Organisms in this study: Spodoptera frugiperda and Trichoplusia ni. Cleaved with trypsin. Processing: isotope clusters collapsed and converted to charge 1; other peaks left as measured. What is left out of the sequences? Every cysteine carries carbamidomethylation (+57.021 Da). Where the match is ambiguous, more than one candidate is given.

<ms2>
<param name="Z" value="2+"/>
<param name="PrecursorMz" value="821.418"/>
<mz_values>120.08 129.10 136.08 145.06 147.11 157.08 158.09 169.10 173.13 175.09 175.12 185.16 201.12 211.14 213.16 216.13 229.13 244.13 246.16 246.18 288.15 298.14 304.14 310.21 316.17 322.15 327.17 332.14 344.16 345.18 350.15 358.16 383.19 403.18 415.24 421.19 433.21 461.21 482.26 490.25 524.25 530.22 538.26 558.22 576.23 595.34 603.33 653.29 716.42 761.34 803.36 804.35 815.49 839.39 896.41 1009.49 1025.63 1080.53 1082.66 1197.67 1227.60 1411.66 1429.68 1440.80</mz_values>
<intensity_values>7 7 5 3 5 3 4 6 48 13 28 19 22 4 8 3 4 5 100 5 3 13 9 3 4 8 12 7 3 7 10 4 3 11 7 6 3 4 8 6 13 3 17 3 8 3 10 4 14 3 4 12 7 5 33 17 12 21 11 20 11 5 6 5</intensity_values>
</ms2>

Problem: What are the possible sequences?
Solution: VIW(ox)FAIGSVDSFER, strong

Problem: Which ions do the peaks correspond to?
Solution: immonium F (120.08) | y1-17 (158.09) | y1 (175.12) | a2 (185.16) | b2 (213.16) | int(GSV) (244.13) | int(W(ox)FA) (421.19) | y4 (538.26) | y5 (653.29) | y7 (839.39) | y8 (896.41) | y9 (1009.49) | y10 (1080.53) | y11 (1227.60) | y12-18 (1411.66) | y12 (1429.68)